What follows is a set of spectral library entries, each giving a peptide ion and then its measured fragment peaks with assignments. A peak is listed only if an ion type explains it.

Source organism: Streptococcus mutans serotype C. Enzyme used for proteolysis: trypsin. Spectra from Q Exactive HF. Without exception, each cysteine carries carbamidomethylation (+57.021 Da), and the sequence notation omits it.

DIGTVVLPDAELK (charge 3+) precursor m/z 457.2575
129.102 63 y1-18
130.087 15 y1-17
147.113 33 y1
201.123 100 a2
213.087 31 internal PD
229.118 33 b2
258.146 9 a3
260.196 31 y2
284.124 18 internal PDA
314.170 19 internal AEL
369.176 41 b4-18
387.187 16 b4
413.167 35 internal PDAE
460.276 32 y4
468.247 33 b5-18
526.247 17 internal PDAEL
672.352 85 y6
Confidence: very high

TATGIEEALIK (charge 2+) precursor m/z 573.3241
84.045 16 imm E-18
84.081 14 imm K-17
86.097 91 imm L/I
129.102 17 y1-18
130.086 14 y1-17
131.082 6 internal TG-28
145.097 100 a2
147.113 22 y1
155.081 17 b2-18
159.076 9 internal TG
173.092 64 b2
242.186 2 y2-18
243.132 2 internal IE
254.150 6 internal TGI-18
256.129 2 b3-18
260.197 17 y2
272.161 3 internal TGI
274.141 3 b3
313.149 13 b4-18
314.171 2 internal EAL
330.130 12 internal EEA
373.280 10 y3
443.215 14 internal IEEA
444.318 14 y4
513.797 7 y10-18^2+
564.315 2 precursor-18^2+
684.386 7 y6-18
702.402 56 y6
755.357 3 b8-18
815.484 16 y7
872.509 41 y8
973.555 38 y9
Confidence: very high